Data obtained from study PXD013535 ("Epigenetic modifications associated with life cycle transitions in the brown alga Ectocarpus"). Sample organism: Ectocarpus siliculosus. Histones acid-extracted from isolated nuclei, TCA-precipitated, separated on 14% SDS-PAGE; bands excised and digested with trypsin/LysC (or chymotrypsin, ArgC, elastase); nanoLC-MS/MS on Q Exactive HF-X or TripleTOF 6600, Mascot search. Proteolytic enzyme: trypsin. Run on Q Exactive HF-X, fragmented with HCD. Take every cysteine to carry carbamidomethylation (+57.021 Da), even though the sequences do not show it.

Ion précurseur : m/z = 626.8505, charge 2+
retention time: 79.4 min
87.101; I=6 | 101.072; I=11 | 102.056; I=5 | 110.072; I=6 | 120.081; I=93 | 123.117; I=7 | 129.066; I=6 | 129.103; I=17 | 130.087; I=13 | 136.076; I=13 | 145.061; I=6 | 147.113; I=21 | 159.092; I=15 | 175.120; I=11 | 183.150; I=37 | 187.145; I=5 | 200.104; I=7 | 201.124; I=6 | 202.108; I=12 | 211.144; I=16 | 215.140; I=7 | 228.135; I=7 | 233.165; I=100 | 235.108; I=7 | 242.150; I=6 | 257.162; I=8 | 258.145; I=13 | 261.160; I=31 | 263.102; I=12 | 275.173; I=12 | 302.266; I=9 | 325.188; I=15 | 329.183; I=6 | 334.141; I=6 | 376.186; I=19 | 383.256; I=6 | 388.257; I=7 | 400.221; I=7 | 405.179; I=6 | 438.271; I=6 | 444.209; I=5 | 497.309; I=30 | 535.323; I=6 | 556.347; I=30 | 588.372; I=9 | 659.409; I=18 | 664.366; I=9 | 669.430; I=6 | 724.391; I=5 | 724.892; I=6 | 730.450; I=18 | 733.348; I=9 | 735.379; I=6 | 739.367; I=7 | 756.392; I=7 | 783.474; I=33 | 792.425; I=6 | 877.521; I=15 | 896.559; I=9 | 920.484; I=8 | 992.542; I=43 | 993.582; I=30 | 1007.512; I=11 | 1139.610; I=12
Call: IFDFAATNLIK (confidence 0.99)
Elemental formula: C60H93N13O16
Theoretical neutral mass: 1251.6863 Da
Intensity explained: 49%
Bond coverage: 7 of 10
Source protein: protochlorophyllide reductase (Esi_0290_0015, D7FVG7)
Taxon: Ectocarpus siliculosus
Observed mass: 1251.686 Da
Order not shown by the fragments: T7-I10
Interpreted peaks: [(120.081, "Imm-F"), (129.103, "y1-H2O"), (130.087, "y1-NH3"), (147.113, "y1"), (228.135, "NL internal"), (233.165, "a2"), (235.108, "FD-CO internal"), (261.160, "b2"), (263.102, "FD internal"), (329.183, "TNL internal"), (334.141, "DFA internal"), (376.186, "b3"), (400.221, "ATNL internal"), (405.179, "DFAA internal"), (588.372, "y5"), (659.409, "y6"), (730.450, "y7"), (877.521, "y8"), (992.542, "y9"), (1139.610, "y10")]
Probable second peptide in the scan: LTDNIAGALSGAQEFIQK, charge 3, m/z 626.00; its peaks: b2 215.140, y2 275.173, y3 388.257, b4 444.209, y4 535.323, y5 664.366, b8 756.392, y6 792.425, y8 920.484, y9 1007.512